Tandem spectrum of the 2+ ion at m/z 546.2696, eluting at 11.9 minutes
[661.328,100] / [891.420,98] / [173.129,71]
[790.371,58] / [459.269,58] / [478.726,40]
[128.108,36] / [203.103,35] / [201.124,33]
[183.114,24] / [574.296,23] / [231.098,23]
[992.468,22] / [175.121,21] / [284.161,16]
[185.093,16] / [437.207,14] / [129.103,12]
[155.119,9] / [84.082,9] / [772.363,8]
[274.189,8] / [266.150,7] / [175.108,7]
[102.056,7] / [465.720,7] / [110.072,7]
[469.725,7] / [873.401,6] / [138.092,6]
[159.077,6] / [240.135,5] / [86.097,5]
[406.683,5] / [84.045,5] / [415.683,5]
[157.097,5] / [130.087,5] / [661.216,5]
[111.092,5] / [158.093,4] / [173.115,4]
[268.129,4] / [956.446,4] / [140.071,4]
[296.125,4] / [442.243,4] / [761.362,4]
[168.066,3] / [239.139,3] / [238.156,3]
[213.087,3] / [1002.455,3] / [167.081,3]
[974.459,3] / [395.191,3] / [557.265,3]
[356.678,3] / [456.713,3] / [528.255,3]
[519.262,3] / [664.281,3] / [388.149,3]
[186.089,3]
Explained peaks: 175.121 y1 +R, 274.189 y2 +V, 459.269 y4 +GQ, 574.296 y5 +D, 661.328 y6 +S, 790.371 y7 +E, 891.420 y8 +T, 992.468 y9 +T, 201.124 b2 +VT, 158.093 y1-17, 442.243 y4-17, 557.265 y5-17, 772.363 y7-18, 873.401 y8-18, 437.207 y8-18^2, 974.459 y9-18, 183.114 b2-18, 284.161 b3-18, 173.129 a2, 175.108 internal TT-28, 185.093 internal TT-18, 186.089 internal GQ, 203.103 internal TT, 213.087 internal TE-18, 231.098 internal TE, 388.149 internal SDGQ, 84.045 E-18 immonium, 102.056 E immonium
Interpretation: VTTESDGQVR
Match probability: 99%
Modifications: none | Precursor mass error: -0.7 ppm | Matched intensity: 73% | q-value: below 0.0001 | Protein: Amine oxidase domain-containing protein (FUG_LOCUS474730, A0A2H3H456) | Protein positions: 272-281 | Taxon: Gibberella zeae

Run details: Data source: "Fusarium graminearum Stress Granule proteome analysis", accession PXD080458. Sample source (organism): Fusarium graminearum. Sample details: extract: stress granule-enriched fraction. The digestion used trypsin. The instrument in this experiment was Q Exactive.